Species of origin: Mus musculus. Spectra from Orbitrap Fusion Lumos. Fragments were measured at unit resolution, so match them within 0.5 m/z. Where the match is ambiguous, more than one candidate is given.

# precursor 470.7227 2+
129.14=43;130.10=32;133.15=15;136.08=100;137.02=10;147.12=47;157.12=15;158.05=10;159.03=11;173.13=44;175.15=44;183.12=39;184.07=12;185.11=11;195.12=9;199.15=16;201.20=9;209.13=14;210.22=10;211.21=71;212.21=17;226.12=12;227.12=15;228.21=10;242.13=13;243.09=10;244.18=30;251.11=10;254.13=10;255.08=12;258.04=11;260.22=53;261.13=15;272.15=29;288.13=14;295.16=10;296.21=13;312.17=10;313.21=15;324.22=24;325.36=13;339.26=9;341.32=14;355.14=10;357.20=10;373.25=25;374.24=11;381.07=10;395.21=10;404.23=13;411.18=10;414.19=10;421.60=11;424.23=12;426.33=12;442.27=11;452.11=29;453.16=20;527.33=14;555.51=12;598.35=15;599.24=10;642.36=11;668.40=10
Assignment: SSILES(+79.97)PK (confidence 0.90)
Modifications: phosphorylation on S6
Chemical formula: C37H66N9O17P
Mass error: -0.6 ppm
Share of listed intensity explained: 25%
Source protein: Formin-2 (Fmn2, Q9JL04)
Location: 624-631
Annotated peaks: y_2 = 244.18; y_3 = 411.18; b_2 = 175.15; b_3 = 288.13; y_1-H2O = 129.14; y_2-H2O = 226.12; y_3-H3PO4 = 313.21; y_4-H3PO4 = 442.27; y_6-H3PO4 = 668.40; b_2-H2O = 157.12; a_3 = 260.22; y_1 or a_2 = 147.12